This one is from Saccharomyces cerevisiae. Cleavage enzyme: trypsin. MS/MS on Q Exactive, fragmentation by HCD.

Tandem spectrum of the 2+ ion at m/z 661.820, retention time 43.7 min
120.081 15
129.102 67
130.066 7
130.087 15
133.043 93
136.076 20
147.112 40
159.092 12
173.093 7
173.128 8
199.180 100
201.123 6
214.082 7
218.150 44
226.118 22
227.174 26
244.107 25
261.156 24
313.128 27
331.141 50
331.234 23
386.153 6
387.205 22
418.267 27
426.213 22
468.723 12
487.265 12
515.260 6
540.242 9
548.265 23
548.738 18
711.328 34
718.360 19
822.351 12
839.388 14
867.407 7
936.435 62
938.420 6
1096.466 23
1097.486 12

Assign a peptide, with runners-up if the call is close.
#1 LIC(+57.02)PQYGTENK, 99%

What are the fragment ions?
129.102: y1-H2O+; 130.087: y1-NH3+; 133.043: C(cam) immonium; 136.076: Y immonium; 147.112: y1+; 199.180: a2+; 226.118: PQ internal; 227.174: b2+; 261.156: y2+; 387.205: b3+; 468.723: y8++; 548.265: y5+; 548.738: y9++; 711.328: y6+; 822.351: y7-NH3+; 839.388: y7+; 936.435: y8+; 1096.466: y9+